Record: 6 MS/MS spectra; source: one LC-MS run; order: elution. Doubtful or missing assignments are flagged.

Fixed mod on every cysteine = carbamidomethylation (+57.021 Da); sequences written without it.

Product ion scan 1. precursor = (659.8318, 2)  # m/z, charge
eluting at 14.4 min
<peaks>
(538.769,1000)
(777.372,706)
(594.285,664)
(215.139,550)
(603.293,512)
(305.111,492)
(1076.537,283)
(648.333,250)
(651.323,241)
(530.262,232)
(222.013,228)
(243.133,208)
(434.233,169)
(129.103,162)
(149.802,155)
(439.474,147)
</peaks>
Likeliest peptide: no peptide assigned
Neutral mass: 1317.649 Da

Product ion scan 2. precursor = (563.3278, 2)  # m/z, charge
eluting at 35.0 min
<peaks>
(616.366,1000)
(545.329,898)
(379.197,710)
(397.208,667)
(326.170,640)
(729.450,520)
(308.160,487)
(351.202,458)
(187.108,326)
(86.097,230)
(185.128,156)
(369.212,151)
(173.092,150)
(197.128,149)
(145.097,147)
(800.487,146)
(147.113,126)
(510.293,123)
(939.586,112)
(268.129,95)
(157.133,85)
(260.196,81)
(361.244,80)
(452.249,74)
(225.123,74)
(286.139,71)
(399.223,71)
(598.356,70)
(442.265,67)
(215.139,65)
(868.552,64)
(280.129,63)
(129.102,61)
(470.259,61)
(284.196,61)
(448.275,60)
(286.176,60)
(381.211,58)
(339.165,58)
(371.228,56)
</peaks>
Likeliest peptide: none found
Neutral mass: 1124.641 Da

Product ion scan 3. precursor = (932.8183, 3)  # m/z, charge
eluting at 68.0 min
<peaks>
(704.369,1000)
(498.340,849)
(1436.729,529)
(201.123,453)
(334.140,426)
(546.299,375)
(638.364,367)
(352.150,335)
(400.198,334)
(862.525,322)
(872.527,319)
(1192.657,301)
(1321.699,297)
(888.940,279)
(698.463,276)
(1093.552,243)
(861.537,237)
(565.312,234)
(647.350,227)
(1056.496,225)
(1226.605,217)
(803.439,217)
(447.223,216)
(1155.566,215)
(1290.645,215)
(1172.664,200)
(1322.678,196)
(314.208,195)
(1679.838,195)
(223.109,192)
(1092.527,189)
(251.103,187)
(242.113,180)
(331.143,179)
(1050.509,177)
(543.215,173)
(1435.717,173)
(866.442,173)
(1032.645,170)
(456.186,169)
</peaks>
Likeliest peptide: SHINIPEFYVGSILAVESSDPHSLGK
Assignment confidence: 0.60
Neutral mass: 2795.433 Da
Labelled peaks:
<peaks>
(704.369,1000) "unassigned"
(498.340,849) "unassigned"
(1436.729,529) "unassigned"
(201.123,453) "unassigned"
(334.140,426) "unassigned"
(546.299,375) "unassigned"
(638.364,367) "y6"
(352.150,335) "unassigned"
(400.198,334) "unassigned"
(862.525,322) "unassigned"
(872.527,319) "unassigned"
(1192.657,301) "unassigned"
(1321.699,297) "unassigned"
(888.940,279) "unassigned"
(698.463,276) "unassigned"
(1093.552,243) "unassigned"
(861.537,237) "unassigned"
(565.312,234) "b5"
(647.350,227) "unassigned"
(1056.496,225) "y10"
(1226.605,217) "y12"
(803.439,217) "unassigned"
(447.223,216) "unassigned"
(1155.566,215) "y11"
(1290.645,215) "unassigned"
(1172.664,200) "unassigned"
(1322.678,196) "unassigned"
(314.208,195) "unassigned"
(1679.838,195) "unassigned"
(223.109,192) "unassigned"
(1092.527,189) "unassigned"
(251.103,187) "unassigned"
(242.113,180) "unassigned"
(331.143,179) "unassigned"
(1050.509,177) "unassigned"
(543.215,173) "unassigned"
(1435.717,173) "unassigned"
(866.442,173) "unassigned"
(1032.645,170) "unassigned"
(456.186,169) "unassigned"
</peaks>

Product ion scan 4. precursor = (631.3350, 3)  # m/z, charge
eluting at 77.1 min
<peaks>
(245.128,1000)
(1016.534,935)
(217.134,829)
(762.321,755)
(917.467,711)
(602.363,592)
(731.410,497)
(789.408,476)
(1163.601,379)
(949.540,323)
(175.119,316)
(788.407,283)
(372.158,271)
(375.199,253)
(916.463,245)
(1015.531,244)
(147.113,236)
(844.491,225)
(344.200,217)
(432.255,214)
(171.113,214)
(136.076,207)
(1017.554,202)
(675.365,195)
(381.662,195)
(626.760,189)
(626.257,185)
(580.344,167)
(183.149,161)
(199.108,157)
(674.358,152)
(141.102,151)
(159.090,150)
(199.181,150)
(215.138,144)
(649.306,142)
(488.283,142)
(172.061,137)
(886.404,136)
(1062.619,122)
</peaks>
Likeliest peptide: SPMIGYINATLEGLSAVR
Assignment confidence: 0.90
Modified residues: none
Neutral mass: 1890.983 Da
Labelled peaks:
<peaks>
(245.128,1000) "unassigned"
(1016.534,935) "unassigned"
(217.134,829) "unassigned"
(762.321,755) "unassigned"
(917.467,711) "unassigned"
(602.363,592) "y6"
(731.410,497) "y7"
(789.408,476) "unassigned"
(1163.601,379) "unassigned"
(949.540,323) "unassigned"
(175.119,316) "y1"
(788.407,283) "unassigned"
(372.158,271) "unassigned"
(375.199,253) "unassigned"
(916.463,245) "unassigned"
(1015.531,244) "unassigned"
(147.113,236) "unassigned"
(844.491,225) "y8"
(344.200,217) "unassigned"
(432.255,214) "y4"
(171.113,214) "unassigned"
(136.076,207) "imm(Y)"
(1017.554,202) "unassigned"
(675.365,195) "unassigned"
(381.662,195) "unassigned"
(626.760,189) "unassigned"
(626.257,185) "unassigned"
(580.344,167) "unassigned"
(183.149,161) "unassigned"
(199.108,157) "unassigned"
(674.358,152) "unassigned"
(141.102,151) "unassigned"
(159.090,150) "unassigned"
(199.181,150) "unassigned"
(215.138,144) "unassigned"
(649.306,142) "b6"
(488.283,142) "unassigned"
(172.061,137) "unassigned"
(886.404,136) "unassigned"
(1062.619,122) "unassigned"
</peaks>

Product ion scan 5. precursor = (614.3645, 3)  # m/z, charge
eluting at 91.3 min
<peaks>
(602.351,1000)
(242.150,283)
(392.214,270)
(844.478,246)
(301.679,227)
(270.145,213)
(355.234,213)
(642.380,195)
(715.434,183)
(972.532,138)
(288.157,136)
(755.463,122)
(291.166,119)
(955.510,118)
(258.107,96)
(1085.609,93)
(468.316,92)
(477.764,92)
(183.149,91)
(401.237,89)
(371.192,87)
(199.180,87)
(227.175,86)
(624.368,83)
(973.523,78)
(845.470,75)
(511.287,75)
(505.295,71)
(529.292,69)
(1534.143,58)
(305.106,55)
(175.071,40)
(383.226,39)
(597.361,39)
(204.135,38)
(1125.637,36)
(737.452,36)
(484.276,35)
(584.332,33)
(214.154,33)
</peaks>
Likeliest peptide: unassigned
Neutral mass: 1840.072 Da
Part of the spectrum fits: SSILQLLLQELPITSGK, 3+, precursor 614.03. Ions: b2 at 175.071, y2 at 204.135, b3 at 288.157, y3 at 291.166, y4 at 392.214, b4 at 401.237, y5 at 505.295, y6 at 602.351, b6 at 642.380, y7 at 715.434, b7 at 755.463, y8 at 844.478, y9 at 972.532

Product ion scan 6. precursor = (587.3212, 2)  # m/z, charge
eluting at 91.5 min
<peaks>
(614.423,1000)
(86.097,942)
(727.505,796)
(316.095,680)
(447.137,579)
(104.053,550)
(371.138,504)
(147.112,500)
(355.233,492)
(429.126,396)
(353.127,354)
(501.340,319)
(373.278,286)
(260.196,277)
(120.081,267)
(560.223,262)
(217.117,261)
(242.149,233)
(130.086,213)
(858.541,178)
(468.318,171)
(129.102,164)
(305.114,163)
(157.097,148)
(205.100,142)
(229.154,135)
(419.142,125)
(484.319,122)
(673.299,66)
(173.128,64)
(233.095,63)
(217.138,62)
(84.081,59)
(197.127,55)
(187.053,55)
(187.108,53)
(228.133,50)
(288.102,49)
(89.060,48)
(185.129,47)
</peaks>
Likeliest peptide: unassigned
Neutral mass: 1172.628 Da

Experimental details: In terms of species, the sample is from Psylliodes chrysocephalus. Sample conditions: material: whole body, adult females (pool of 4). The proteins underwent trypsin digestion. Fragmentation: HCD; instrument: Q Exactive.